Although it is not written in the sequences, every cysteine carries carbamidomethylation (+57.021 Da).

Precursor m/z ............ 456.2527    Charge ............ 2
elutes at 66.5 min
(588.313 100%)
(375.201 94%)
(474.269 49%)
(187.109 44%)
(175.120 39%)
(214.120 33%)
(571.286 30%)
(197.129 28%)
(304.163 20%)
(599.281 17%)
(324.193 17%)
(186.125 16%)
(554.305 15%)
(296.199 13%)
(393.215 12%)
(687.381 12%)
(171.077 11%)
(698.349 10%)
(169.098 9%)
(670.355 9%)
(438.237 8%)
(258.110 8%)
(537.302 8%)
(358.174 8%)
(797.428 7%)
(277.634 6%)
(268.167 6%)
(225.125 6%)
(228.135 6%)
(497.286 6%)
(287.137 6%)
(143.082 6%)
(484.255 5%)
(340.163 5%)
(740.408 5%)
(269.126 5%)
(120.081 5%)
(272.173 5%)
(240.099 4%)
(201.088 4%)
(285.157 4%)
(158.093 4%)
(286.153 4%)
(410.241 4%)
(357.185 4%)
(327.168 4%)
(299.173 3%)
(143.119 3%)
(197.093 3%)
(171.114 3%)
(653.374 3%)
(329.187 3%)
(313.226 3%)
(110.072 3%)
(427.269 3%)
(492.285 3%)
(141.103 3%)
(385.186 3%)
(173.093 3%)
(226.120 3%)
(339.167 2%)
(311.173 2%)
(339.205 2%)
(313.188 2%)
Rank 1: (pyro)-QLVNVAER
Confidence: 99%
Could also be: none
Calculated mass: 910.4872 Da
Protein match: Collagen alpha-6(VI) chain (COL6A6, A6NMZ7)
Protein positions: 1374-1381
Species: Homo sapiens
Peak annotations:
143.119 internal VA-CO
158.093 y1-NH3
171.114 internal VA
173.093 internal AE-CO
175.120 y1
186.125 internal VN-CO
197.129 a2
201.088 internal AE
214.120 internal VN
225.125 b2
285.157 internal NVA
286.153 y2-H2O
287.137 y2-NH3
296.199 a3
304.163 y2
313.188 internal VNV
324.193 b3
358.174 y3-NH3
375.201 y3
410.241 a4
438.237 b4
474.269 y4
537.302 b5
571.286 y5-NH3
588.313 y5
670.355 y6-NH3
687.381 y6

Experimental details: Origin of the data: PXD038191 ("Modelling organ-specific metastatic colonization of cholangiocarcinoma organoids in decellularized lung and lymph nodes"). The specimen is from Homo sapiens. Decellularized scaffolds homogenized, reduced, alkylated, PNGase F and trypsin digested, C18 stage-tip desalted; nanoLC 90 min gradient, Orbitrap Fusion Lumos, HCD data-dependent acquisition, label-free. Sample details: material: decellularized lung tissue. The sample was digested using trypsin. Measured on Orbitrap Fusion Lumos (HCD).